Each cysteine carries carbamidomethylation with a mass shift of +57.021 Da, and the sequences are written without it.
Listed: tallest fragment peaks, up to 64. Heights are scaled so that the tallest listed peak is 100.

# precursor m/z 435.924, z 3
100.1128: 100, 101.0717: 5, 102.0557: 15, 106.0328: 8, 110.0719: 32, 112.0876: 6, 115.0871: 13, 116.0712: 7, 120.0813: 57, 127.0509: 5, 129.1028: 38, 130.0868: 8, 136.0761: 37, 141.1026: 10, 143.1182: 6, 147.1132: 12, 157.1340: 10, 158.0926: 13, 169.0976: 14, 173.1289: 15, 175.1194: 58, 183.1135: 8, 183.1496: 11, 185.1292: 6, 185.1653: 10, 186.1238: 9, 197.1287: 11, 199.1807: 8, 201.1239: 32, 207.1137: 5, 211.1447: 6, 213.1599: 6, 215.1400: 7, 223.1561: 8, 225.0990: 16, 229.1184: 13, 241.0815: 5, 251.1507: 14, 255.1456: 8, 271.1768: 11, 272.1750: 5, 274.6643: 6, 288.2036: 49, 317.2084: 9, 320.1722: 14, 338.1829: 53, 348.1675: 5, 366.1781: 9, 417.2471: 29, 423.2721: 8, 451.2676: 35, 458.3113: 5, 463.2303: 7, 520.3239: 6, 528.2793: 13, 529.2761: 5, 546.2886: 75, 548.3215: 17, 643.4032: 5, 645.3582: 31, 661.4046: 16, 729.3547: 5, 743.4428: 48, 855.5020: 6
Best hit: ISHLPLVEELR
Conf.: almost certain, 99%
Formula: C59H100N16O17 | Monoisotopic mass: 1304.7452 Da | Share of listed intensity explained: 56% | Cleavages seen: 9 of 10 | Neutral mass: 1304.750 Da | Residues whose order the peaks leave open: I1-S2
Peak assignments: 102.0557 immonium E | 110.0719 immonium H | 112.0876 immonium R-NH3 | 158.0926 y1-NH3 | 173.1289 a2 | 175.1194 y1 | 183.1135 b2-H2O | 183.1496 int LP-CO | 185.1653 int LV-CO | 201.1239 b2 | 211.1447 int LP | 213.1599 int LV | 223.1561 int HL-CO | 225.0990 int SH | 229.1184 int VE | 251.1507 int HL | 271.1768 y2-NH3 | 274.6643 b5 2+ | 288.2036 y2 | 320.1722 b3-H2O | 338.1829 b3 | 417.2471 y3 | 423.2721 a4 | 451.2676 b4 | 520.3239 a5 | 528.2793 y4-H2O | 546.2886 y4 | 548.3215 b5 | 645.3582 y5 | 661.4046 b6 | 855.5020 y7

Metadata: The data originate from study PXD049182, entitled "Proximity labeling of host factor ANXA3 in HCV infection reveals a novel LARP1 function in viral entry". Sample details: organism: Homo sapiens; hepatitis C virus; strain: Huh7.5; material: cell lysate streptavidin pull-down; extract: biotinylated proteins, streptavidin enrichment, in-gel trypsin digest. The peptides result from digestion with trypsin. Instrument and fragmentation method: Q Exactive, HCD.